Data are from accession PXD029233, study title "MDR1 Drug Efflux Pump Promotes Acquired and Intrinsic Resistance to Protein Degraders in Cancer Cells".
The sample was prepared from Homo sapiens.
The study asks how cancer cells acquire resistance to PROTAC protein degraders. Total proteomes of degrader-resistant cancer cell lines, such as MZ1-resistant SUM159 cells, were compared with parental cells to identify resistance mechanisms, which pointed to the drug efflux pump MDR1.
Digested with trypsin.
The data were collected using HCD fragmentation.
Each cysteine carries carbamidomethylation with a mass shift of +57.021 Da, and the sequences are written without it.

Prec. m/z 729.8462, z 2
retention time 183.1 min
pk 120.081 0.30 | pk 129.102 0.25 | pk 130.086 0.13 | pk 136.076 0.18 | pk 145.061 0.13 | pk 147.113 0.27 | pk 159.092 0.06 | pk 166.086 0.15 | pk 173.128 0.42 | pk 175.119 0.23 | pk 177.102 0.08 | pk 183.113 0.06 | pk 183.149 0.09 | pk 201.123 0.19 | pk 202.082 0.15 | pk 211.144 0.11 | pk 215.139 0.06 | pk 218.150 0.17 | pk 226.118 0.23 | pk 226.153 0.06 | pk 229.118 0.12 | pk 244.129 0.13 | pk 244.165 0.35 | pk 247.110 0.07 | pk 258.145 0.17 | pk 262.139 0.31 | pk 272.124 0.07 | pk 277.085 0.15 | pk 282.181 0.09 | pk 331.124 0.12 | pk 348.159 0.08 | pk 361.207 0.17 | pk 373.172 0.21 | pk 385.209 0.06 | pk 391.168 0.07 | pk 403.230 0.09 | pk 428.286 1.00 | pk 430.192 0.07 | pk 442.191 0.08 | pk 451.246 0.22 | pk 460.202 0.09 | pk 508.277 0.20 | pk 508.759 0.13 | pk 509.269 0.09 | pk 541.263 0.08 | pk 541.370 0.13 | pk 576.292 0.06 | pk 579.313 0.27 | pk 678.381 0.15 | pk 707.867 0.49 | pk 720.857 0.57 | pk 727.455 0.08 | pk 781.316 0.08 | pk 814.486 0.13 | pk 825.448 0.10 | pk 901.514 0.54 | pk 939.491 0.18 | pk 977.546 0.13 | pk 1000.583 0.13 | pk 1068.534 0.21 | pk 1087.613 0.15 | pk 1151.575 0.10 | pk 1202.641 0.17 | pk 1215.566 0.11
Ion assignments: y1 (147.113); y2 (262.139); y3 (361.207); y4 (508.277); y5 (579.313); y6 (678.381); y7 (825.448); y8 (939.491); y9 (1068.534); y10 (1215.566); b1 (145.061); b2 (244.129); b3 (391.168); b6 (781.316); y1-H2O (129.102); y1-NH3 (130.086); y10-CH4SO (1151.575); b2-H2O (226.118); Imm-F (120.081)
Proposed peptide: [+43.0058]-TVM[+15.9949]ENFVAFVDK
Certainty: high, 85%
Calculated mass: 1457.6861 Da
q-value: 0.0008
Protein: Albumin (ALB, P02769)
Neutral mass: 1457.678 Da